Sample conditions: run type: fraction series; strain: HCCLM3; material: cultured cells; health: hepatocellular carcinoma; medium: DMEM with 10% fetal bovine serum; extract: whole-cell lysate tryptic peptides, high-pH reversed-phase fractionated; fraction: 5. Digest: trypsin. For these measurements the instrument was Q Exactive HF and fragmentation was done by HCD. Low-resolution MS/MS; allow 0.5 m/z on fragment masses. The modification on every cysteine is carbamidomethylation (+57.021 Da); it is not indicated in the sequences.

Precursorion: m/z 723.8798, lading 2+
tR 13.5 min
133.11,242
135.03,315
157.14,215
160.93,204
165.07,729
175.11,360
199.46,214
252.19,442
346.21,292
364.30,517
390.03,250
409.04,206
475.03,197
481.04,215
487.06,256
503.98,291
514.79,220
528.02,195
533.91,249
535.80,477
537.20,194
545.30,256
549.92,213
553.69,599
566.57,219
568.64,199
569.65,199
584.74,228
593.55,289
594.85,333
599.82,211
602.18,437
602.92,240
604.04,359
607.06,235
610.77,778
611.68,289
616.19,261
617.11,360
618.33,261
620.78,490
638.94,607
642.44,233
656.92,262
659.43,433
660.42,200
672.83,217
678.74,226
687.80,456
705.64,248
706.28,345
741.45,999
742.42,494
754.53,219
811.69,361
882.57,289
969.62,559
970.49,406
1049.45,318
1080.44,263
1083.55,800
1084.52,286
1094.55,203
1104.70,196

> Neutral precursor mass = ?
From (m/z − 1.00728) × 2 we get 1445.745 Da.

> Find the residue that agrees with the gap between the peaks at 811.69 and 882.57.
The gap equals 70.88 and corresponds to alanine (A), which has a residue mass of 71.04.

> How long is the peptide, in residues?
It contains 14 residues.

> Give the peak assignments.
157.14: y1-H2O; 175.11: y1; 346.21: b3-H2O; 364.30: b3; 390.03: y4; 610.77: y12^2; 754.53: y7; 811.69: y8; 882.57: y9; 969.62: y10; 970.49: y10 M+1; 1083.55: y11; 1084.52: y11 M+1

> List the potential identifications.
- LIHNSAGHLNGSAR - confident

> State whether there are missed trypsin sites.
It has none.

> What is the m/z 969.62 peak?
The identity of the m/z 969.62 peak is y10: the last 10 residues (SAGHLNGSAR), charge 1+.

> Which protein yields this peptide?
WD repeat and FYVE domain-containing protein 3 (WDFY3, Q8IZQ1), residues 1368 to 1381.

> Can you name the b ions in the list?
b3.